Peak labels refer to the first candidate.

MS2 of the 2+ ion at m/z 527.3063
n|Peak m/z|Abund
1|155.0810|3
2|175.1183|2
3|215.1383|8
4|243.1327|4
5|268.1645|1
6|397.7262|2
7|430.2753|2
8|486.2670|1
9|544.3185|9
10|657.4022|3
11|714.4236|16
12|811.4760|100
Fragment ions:
ion	m/z
y8	811.4760
y7	714.4236
y5	544.3185
a2	215.1383
b2	243.1327
int PG	155.0810
y6	657.4022
y4	430.2753
y8-NH3++	397.7262
y1	175.1183
int PGL	268.1645
Peptide: LEPGLNGVVR
Probability: 99%
Monoisotopic mass: 1052.5978 Da
Precursor error: +0.2 ppm
Backbone bonds with an ion: 6 of 9
Measured neutral mass: 1052.598 Da

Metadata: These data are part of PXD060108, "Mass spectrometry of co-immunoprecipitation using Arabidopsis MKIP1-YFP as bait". The sample was obtained from Arabidopsis thaliana. The sample: strain: Col-0; extract: anti-YFP co-immunoprecipitate. The proteins were cleaved with trypsin. Mass spectrometer: Q Exactive. Note that fragments of known charge are reported as if singly charged.